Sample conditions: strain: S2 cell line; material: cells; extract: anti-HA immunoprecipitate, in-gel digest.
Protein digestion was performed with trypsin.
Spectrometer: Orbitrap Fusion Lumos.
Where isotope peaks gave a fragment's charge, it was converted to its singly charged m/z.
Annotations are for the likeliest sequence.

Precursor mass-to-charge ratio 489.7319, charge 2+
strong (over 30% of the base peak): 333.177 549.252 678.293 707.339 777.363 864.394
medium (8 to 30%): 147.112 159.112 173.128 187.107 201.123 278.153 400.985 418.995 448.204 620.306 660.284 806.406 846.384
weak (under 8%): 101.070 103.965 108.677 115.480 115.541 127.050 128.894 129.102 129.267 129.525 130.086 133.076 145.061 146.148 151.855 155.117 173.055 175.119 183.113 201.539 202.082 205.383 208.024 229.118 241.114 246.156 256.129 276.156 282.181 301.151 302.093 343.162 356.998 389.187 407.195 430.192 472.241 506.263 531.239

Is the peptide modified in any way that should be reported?
None.

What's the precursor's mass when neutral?
Neutral mass: 977.449 Da; formula: (m/z − 1.00728) × 2.

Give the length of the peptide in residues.
9 residues in total.

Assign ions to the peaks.
y1-H2O: 129.102
y1-NH3: 130.086
a2: 145.061
y1: 147.112
b2: 173.055
y2: 278.153
y3-H2O: 389.187
y3: 407.195
y4: 506.263
y5: 620.306
y6: 707.339
y7: 806.406

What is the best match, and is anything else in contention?
GDVSNVEMK
Estimated confidence: secure

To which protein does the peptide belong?
Galectin (galectin, Q9VPI6), residues 259 to 267 (not unique: other genes encoding it, 1).

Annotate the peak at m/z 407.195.
m/z 407.195 is due to y3, that is, the last 3 residues (EMK), charge 1+.

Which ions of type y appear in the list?
y1, y2, y3, y4, y5, y6 and y7.

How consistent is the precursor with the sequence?
Using the theoretical m/z of 489.7317, one obtains an error of +0.5 ppm.